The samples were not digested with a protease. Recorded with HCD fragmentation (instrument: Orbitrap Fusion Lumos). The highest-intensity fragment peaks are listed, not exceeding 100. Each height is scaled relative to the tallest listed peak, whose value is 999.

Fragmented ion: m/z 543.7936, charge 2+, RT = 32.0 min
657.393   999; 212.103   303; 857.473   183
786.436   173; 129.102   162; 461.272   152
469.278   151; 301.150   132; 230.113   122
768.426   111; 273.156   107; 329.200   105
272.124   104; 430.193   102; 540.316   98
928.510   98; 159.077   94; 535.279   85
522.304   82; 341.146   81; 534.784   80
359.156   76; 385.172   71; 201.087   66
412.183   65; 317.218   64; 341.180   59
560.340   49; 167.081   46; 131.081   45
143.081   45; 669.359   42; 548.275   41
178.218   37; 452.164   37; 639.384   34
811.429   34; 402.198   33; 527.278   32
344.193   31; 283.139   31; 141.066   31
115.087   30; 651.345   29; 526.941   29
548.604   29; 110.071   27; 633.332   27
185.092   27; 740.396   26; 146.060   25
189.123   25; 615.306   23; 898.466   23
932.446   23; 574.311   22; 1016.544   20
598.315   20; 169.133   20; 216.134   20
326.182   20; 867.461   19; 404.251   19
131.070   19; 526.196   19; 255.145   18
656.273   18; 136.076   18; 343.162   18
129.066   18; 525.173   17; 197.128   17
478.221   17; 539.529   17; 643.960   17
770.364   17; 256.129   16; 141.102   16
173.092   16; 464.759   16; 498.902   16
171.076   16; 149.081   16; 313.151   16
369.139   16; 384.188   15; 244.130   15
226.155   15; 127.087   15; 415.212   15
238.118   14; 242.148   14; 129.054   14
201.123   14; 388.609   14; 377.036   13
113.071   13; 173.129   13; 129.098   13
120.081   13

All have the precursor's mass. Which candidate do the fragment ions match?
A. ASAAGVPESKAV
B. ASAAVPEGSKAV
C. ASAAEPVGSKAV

The answer is C, ASAAEPVGSKAV. How many b and y ions match? 12 for A, 14 for B and 17 for C.

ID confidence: 99%
Peak assignments: 657.393: y7+, 212.103: b3-H2O+, 857.473: y9+, 786.436: y8+, 461.272: y5+, 469.278: internal PVGSK, 301.150: b4+, 230.113: b3+, 768.426: y8-H2O+, 273.156: a4+, 329.200: y7++, 272.124: internal AAE, 430.193: b5+, 540.316: internal PVGSKA, 928.510: y10+, 159.077: b2+, 535.279: precursor-NH3++, 534.784: precursor-H2O++, 359.156: internal SAAE, 201.087: internal AE, 412.183: b5-H2O+, 317.218: y3+, 341.180: internal PVGS, 560.340: y6+, 131.081: a2+, 143.081: internal AA, 639.384: y7-H2O+, 402.198: a5+, 344.193: internal GSKA, 283.139: b4-H2O+, 141.066: b2-H2O+, 115.087: internal AA-CO, 189.123: y2+, 898.466: b10+, 169.133: internal PV-CO, 216.134: internal SK, 404.251: y4+, 197.128: internal PV, 770.364: b9+, 173.092: internal AE-CO, 464.759: y10++, 244.130: internal VGS